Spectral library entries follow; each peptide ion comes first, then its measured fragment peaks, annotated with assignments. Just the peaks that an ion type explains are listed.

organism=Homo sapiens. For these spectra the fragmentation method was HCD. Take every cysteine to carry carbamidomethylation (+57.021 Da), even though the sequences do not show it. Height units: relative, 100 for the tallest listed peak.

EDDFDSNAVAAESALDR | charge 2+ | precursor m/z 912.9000
MZ 120.082 | ab 9 | ann immonium F
MZ 175.120 | ab 10 | ann y1
MZ 290.146 | ab 8 | ann y2
MZ 342.097 | ab 6 | ann b3-H2O
MZ 360.106 | ab 7 | ann b3
MZ 561.302 | ab 22 | ann y5
MZ 604.190 | ab 7 | ann b5-H2O
MZ 690.346 | ab 9 | ann y6
MZ 761.382 | ab 46 | ann y7
MZ 832.420 | ab 100 | ann y8
MZ 876.304 | ab 11 | ann b8-H2O
MZ 877.295 | ab 8 | ann b8-NH3
MZ 931.493 | ab 54 | ann y9
MZ 1002.525 | ab 24 | ann y10
MZ 1203.603 | ab 11 | ann y12
MZ 1318.619 | ab 8 | ann y13
Assignment confidence: 90%

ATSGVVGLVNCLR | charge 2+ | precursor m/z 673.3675
MZ 155.082 | ab 4 | ann b2-H2O
MZ 173.091 | ab 5 | ann b2
MZ 175.119 | ab 6 | ann y1
MZ 244.129 | ab 15 | ann internal SGV
MZ 299.135 | ab 12 | ann b4-H2O
MZ 317.146 | ab 10 | ann b4
MZ 388.218 | ab 13 | ann a5
MZ 398.202 | ab 11 | ann b5-H2O
MZ 416.214 | ab 10 | ann b5
MZ 562.274 | ab 14 | ann y4
MZ 661.346 | ab 21 | ann y5
MZ 774.431 | ab 12 | ann y6
MZ 831.449 | ab 100 | ann y7
MZ 913.492 | ab 4 | ann y8-NH3
MZ 930.516 | ab 93 | ann y8
MZ 1029.589 | ab 6 | ann y9
MZ 1086.591 | ab 9 | ann y10
MZ 1173.629 | ab 22 | ann y11
Assignment confidence: 99%